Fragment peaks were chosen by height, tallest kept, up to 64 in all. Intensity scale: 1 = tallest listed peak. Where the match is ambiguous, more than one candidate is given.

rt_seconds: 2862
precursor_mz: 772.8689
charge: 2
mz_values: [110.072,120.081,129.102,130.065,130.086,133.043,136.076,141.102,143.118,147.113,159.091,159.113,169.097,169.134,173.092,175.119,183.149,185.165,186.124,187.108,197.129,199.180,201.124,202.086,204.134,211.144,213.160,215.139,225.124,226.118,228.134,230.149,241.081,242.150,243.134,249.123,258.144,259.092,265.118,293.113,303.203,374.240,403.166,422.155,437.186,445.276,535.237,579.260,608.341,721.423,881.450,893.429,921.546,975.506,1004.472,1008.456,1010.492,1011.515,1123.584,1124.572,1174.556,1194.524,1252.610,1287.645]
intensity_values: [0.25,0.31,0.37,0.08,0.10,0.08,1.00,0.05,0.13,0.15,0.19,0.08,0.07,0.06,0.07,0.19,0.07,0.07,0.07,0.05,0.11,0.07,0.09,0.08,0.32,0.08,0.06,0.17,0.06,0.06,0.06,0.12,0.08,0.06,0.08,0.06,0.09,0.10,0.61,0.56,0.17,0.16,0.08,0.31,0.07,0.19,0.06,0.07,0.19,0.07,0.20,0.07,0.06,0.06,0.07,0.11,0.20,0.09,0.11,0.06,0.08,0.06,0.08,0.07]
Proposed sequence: YEELEC[Carbamidomethyl]LYAAVGK
Certainty: 0.99
PTMs: carbamidomethylation on C6 | Formula: C69H105N15O23S | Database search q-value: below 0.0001 | Species: Homo sapiens | Neutral mass: 1543.723 Da | Order not shown by the fragments: Y1-E2
Peak assignments: 129.102 is y1-H2O, 130.086 is y1-NH3, 133.043 is imm C(cam), 136.076 is imm Y, 147.113 is y1, 186.124 is y2-H2O, 187.108 is y2-NH3, 204.134 is y2, 215.139 is internal EL-CO, 225.124 is internal EL-H2O, 228.134 is internal AVG, 241.081 is internal EE-H2O, 242.150 is internal AAV, 243.134 is internal EL, 259.092 is internal EE, 265.118 is a2, 293.113 is b2, 303.203 is y3, 374.240 is y4, 403.166 is internal LEC[Carbamidomethyl], 422.155 is b3, 437.186 is internal C[Carbamidomethyl]LY, 445.276 is y5, 535.237 is b4, 608.341 is y6, 721.423 is y7, 881.450 is y8, 1010.492 is y9, 1123.584 is y10, 1252.610 is y11

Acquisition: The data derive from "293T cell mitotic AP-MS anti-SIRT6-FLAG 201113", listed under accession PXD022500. The sample was obtained from Homo sapiens. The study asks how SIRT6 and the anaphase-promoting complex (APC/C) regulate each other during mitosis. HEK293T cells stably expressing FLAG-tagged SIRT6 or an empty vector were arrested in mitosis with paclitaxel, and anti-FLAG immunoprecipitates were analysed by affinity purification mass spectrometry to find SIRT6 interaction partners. Conditions of this sample: strain: HEK293T; material: cells; treatment: paclitaxel (mitotic arrest); time: mitosis; medium: DMEM with 10% fetal bovine serum; extract: anti-FLAG immunoprecipitation, in-gel digest. Digestion: trypsin. Fragmentation: HCD; instrument: Q Exactive HF.